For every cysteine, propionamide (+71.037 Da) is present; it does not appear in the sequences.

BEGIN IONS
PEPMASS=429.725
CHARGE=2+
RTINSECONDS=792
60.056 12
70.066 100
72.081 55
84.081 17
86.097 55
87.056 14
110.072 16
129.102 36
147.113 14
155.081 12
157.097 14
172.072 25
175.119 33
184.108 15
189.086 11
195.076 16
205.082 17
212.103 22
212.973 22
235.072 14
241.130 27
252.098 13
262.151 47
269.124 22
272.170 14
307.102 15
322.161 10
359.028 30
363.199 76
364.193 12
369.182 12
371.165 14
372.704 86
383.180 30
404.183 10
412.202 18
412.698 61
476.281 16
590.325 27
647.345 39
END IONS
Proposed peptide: NPGNITSR (0.99)
Mods: none | Elemental formula: C34H59N13O13 | Monoisotopic mass: 857.4355 Da | Intensity explained: 61% | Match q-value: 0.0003 | Organism: Bos taurus | Observed mass: 857.435 Da | Residues the ladder does not order: none
Peak assignments: y1 175.12; y2 262.15; y3 363.20; y4 476.28; y5 590.33; y6 647.35; y7++ 372.70; b2 212.10; b3 269.12; y7-NH3++ 364.19; b2-NH3 195.08; b3-NH3 252.10; a1 87.06; a2 184.11; a3 241.13; int PG 155.08; int GN 172.07; int TS 189.09; imm(P) 70.07; imm(L/I) 86.10

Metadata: The sample was sourced from Bos taurus. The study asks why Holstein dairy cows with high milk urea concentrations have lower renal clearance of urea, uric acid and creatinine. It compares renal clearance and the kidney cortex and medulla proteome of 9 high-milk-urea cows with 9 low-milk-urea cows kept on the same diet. Sample details: strain: German Holstein; material: kidney cortex and medulla; medium: total mixed ration, 15% crude protein. enzyme=trypsin. Source instrument: Q Exactive HF.